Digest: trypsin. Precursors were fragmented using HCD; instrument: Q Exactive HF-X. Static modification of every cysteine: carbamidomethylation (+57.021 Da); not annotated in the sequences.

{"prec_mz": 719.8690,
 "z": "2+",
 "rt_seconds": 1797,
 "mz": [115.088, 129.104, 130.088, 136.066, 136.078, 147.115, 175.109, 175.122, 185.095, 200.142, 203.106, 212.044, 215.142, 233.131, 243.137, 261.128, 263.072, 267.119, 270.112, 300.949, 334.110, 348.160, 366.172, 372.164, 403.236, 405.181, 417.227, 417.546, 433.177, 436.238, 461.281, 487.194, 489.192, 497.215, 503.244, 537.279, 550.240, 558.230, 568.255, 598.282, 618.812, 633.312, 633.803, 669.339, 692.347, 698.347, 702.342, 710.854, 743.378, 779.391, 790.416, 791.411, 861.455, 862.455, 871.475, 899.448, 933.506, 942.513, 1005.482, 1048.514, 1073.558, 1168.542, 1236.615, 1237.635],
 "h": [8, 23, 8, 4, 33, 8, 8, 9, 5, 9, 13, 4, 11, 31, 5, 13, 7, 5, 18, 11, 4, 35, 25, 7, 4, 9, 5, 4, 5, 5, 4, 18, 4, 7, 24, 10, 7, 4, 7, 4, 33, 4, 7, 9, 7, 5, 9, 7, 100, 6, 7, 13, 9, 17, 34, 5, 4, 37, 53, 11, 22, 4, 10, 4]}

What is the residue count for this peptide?
Its length is 12 residues.

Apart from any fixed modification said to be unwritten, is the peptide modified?
The answer is no.

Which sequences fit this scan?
{"TTYMAKPNEVER": "probable, 90%"}

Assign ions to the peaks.
136.078 immonium Y, 175.109 a2, 175.122 y1, 185.095 b2-H2O, 200.142 AK internal, 203.106 b2, 348.160 b3-H2O, 366.172 b3, 403.236 y3, 436.238 y7²⁺, 497.215 b4, 537.279 y9²⁺, 550.240 b5-H2O, 568.255 b5, 618.812 y10²⁺, 669.339 y11²⁺, 710.854 precursor-H2O²⁺, 743.378 y6, 871.475 y7, 942.513 y8, 1073.558 y9, 1236.615 y10
Further peaks fit a co-eluting peptide: GDPYPEQCAATTK [z=2] - 147.115 y1, 270.112 b3, 433.177 b4, 1005.482 y9, 1168.542 y10